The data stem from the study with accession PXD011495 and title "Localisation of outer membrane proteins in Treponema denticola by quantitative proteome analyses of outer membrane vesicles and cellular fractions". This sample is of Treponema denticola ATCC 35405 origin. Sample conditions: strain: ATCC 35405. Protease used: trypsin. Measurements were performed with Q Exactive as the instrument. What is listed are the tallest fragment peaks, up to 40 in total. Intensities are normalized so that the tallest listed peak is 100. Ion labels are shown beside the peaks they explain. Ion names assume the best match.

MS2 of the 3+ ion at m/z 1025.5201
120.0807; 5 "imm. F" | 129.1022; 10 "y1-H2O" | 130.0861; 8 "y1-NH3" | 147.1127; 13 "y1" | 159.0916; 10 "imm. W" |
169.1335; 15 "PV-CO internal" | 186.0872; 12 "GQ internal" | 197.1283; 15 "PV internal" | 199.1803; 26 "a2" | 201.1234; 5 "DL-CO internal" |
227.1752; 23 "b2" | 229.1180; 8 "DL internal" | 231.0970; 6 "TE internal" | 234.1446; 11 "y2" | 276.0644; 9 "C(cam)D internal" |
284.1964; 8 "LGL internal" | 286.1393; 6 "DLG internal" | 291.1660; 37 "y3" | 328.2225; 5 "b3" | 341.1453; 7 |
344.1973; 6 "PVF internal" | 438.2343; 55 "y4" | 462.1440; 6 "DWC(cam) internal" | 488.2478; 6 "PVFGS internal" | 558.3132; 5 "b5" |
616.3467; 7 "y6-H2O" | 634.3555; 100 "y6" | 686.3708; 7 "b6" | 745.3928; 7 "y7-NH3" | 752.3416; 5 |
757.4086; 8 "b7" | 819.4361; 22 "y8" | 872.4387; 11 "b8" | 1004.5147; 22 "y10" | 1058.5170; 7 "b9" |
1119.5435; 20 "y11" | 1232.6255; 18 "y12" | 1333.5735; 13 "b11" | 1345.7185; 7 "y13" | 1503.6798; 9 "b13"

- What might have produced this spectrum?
  LLTTEQADWC(cam)DLGLLILDGQGQPVFGSK
ID confidence: confident

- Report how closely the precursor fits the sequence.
  Compared with the calculated m/z (1025.5216), the error amounts to -1.5 ppm.